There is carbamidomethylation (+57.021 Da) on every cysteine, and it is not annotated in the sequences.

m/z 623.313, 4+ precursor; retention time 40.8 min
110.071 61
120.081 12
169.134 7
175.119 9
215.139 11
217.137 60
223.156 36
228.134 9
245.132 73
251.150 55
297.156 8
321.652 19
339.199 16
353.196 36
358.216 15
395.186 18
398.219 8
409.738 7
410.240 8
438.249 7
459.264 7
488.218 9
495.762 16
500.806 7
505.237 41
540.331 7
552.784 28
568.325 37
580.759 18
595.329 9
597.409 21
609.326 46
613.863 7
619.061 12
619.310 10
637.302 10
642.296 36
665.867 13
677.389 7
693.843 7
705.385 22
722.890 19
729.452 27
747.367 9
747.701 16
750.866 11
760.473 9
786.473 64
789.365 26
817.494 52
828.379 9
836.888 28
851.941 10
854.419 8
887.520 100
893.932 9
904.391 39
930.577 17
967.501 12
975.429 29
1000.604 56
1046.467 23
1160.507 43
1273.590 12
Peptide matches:
#1 HLFIGHLGN[Deamidated]NLLNAADFHSNER: 0.95
Modified residues: deamidation on N9
Theoretical neutral mass: 2489.2200 Da
Explained intensity: 58%
Bond coverage: 17 of 21
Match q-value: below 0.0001
Measured neutral mass: 2489.223 Da
Peak annotations: 110.071: H immonium | 251.150: b2 | 609.326: b11²⁺ | 1160.507: y10 | 505.237: y4 | 904.391: y7 | 568.325: b5 | 353.196: b6²⁺ | 223.156: a2 | 642.296: y5 | 975.429: y8 | 552.784: b10²⁺ | 836.888: y15²⁺ | 789.365: y6 | 1046.467: y9 | 705.385: b6 | 321.652: y5²⁺ | 722.890: b13²⁺ | 395.186: y6²⁺ | 580.759: y10²⁺ | 747.701: y20³⁺ isotope | 495.762: b9²⁺ | 665.867: b12²⁺ | 619.061: parent-NH3⁴⁺ | 120.081: F immonium | 1273.590: y11 | 750.866: y13²⁺ | 619.310: parent-NH3⁴⁺ isotope | 637.302: y11²⁺ | 488.218: y8²⁺ | 228.134: internal NL | 747.367: y20³⁺ | 175.119: y1 | 828.379: y15-NH3²⁺ | 398.219: b3 | 693.843: y12²⁺ | 438.249: b8²⁺ | 677.389: a6 | 409.738: b7²⁺ | 540.331: a5

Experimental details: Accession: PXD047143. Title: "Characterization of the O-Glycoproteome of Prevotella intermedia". The biological source of the sample is Prevotella intermedia ATCC 25611 = DSM 20706. Sample details: strain: ATCC 25611. Peptides were generated by digestion with trypsin. Acquired on Orbitrap Fusion Lumos with HCD.